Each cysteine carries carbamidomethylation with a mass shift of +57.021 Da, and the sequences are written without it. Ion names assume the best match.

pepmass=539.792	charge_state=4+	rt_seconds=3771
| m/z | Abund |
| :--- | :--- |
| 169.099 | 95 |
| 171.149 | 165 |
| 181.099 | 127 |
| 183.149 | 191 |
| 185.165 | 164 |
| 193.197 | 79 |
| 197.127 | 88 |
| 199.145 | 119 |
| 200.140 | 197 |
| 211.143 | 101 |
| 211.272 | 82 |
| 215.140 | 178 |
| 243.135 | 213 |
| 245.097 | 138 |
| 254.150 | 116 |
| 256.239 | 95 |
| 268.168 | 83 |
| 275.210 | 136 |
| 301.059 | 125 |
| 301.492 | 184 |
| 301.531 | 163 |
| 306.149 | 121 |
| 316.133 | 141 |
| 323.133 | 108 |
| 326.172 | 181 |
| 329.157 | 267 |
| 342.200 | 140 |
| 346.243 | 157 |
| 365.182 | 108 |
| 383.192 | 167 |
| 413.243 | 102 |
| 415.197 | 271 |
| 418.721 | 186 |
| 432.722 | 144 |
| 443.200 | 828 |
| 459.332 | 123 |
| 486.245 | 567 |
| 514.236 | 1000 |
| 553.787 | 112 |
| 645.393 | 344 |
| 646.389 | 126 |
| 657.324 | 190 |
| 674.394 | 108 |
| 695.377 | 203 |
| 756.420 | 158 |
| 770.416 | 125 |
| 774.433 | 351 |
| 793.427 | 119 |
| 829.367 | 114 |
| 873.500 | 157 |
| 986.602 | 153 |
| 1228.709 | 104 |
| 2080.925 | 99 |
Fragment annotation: y(2) +KK (275.210), y(3) +A (346.243), y(4) +I (459.332), y(6) +GE (645.393), y(7) +E (774.433), y(8) +V (873.500), y(9) +L (986.602), y(11) +IE (1228.709), b(3) +RGD (329.157), b(4) +N (443.200), b(5) +A (514.236), b(6)++ +P (306.149), b(8) +M(+15.99)A (829.367), y(7)-H2O (756.420), a(5) (486.245), internal AP (169.099), internal AK (200.140), internal IE-CO (215.140), internal IE (243.135), internal PM(+15.99) (245.097), internal APM(+15.99) (316.133), internal VIE (342.200), internal AVIE (413.243), internal PM(+15.99)AVIE (657.324)
Peptide call: RGDNAPM(+15.99)AVIELVEGEIAKK
Conf.: almost certain
Modifications: oxidation on M7
Explained intensity: 60%
Backbone bonds with an ion: 13 of 19
From protein: Large ribosomal subunit protein bL17 (rplQ, A0ABY6IA28)
Protein positions: 104-123
Protein's organism: Streptomyces peucetius
Residues whose order the peaks leave open: R1-D3, M7-A8, I10-E11, G15-E16

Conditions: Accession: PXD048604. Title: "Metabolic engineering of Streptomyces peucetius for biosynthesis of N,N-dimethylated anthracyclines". Biological source: Streptomyces peucetius subsp. caesius. Biomass lysed in SDS buffer, chloroform-methanol precipitation, RapiGest, DTT/iodoacetamide, trypsin digestion, StageTip C18 desalting; nanoLC (HSS T3 C18) on Q Exactive HF, positive DDA, MaxQuant LFQ. Digestion was done with trypsin. Acquisition details: instrument Q Exactive HF, fragmentation HCD.